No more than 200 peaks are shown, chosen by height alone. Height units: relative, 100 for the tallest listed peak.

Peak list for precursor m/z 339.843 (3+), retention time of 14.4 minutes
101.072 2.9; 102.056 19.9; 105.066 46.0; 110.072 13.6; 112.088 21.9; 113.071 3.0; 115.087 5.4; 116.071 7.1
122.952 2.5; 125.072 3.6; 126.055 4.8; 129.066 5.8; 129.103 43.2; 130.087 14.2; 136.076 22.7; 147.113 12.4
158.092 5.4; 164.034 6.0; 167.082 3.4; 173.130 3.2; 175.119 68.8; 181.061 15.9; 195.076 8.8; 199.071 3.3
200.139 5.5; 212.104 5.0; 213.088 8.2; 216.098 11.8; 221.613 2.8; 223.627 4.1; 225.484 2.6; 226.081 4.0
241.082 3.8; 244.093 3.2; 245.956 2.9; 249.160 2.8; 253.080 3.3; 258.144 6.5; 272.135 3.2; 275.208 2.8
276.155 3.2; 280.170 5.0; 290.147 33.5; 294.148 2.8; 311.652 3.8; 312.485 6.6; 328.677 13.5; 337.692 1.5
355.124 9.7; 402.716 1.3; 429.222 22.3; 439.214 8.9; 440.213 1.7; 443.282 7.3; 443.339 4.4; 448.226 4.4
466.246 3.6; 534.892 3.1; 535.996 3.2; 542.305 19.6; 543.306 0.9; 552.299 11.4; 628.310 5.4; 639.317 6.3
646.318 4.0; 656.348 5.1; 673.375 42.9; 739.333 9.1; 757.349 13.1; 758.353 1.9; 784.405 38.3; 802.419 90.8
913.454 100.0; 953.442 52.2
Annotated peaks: 101.072 imm. Q; 102.056 imm. E; 112.088 imm. R-NH3; 158.092 y(1)-NH3; 175.119 y(1); 199.071 b(2)-NH3; 216.098 b(2); 223.627 y(3)++; 226.081 EN-H2O internal; 244.093 EN internal; 272.135 y(2)-H2O; 280.170 y(4)++; 290.147 y(2); 328.677 y(5)-NH3++; 429.222 y(3)-NH3; 542.305 y(4)-NH3; 543.306 y(4)-NH3 M+1; 656.348 y(5)-NH3; 673.375 y(5); 784.405 y(6)-H2O; 802.419 y(6); 913.454 y(7)-NH3
Peptide: SQENLRDR
Match confidence: confident
Monoisotopic mass: 1016.4999 Da; Intensity explained: 54%; Residues the ladder does not order: S1-Q2

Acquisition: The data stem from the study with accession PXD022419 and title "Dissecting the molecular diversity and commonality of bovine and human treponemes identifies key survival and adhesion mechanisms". The sample: organism: Treponema sp. T19; material: cell pellet. The sample was digested using trypsin. Data acquired on Q Exactive.